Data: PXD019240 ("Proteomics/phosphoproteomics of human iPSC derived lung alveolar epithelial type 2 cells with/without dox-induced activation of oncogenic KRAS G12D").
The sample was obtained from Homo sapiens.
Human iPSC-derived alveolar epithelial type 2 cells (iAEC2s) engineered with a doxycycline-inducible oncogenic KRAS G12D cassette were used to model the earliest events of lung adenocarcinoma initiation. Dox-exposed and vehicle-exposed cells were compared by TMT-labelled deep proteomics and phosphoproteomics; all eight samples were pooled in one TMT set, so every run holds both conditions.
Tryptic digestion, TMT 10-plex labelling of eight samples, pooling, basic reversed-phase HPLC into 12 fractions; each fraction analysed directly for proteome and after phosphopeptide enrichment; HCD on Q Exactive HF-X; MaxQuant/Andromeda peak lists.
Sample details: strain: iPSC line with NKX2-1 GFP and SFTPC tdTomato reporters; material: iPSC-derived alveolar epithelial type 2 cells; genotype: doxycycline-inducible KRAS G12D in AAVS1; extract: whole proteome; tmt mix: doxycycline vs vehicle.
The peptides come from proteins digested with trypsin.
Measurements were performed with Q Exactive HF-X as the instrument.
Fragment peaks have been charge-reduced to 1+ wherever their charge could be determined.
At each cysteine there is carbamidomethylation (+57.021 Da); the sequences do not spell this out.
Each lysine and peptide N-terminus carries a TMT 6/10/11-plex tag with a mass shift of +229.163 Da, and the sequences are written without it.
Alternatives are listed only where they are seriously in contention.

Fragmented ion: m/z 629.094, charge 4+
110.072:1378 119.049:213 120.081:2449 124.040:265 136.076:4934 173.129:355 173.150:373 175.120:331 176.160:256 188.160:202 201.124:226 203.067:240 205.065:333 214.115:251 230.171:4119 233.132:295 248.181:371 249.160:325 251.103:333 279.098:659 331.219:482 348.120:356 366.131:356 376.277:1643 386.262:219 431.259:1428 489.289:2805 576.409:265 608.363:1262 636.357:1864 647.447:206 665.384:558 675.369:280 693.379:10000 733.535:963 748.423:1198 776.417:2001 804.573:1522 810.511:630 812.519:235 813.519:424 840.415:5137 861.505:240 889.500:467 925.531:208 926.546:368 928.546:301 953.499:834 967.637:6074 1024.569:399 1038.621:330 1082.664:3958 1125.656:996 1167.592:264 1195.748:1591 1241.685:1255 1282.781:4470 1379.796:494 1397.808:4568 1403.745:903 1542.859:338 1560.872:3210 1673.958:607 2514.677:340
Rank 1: TTGFGM(+15.99)IYDSLDYAKK
P(correct): 0.99
Mods: oxidation on M6
Cleavages seen: 14 of 15
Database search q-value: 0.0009
Residues whose order the peaks leave open: T2-G3
Fragment ions:
m/z 376.277: y1
m/z 733.535: y2
m/z 804.573: y3
m/z 967.637: y4
m/z 1082.664: y5
m/z 1195.748: y6
m/z 1282.781: y7
m/z 1397.808: y8
m/z 1560.872: y9
m/z 1673.958: y10
m/z 331.219: b1
m/z 489.289: b3
m/z 636.357: b4
m/z 693.379: b5
m/z 840.415: b6
m/z 953.499: b7
m/z 1379.796: y8-H2O
m/z 1542.859: y9-H2O
m/z 675.369: b5-H2O
m/z 776.417: b6-CH4SO
m/z 889.500: b7-CH4SO
m/z 1167.592: b9-CH4SO
m/z 608.363: a4
m/z 665.384: a5
m/z 173.129: int SL-CO
m/z 201.124: int SL
m/z 203.067: int DS
m/z 205.065: int GM(+15.99)
m/z 251.103: int YD-CO
m/z 279.098: int YD
m/z 348.120: int YDS-H2O
m/z 366.131: int YDS
m/z 120.081: imm. F
m/z 136.076: imm. Y
m/z 230.171: tag ion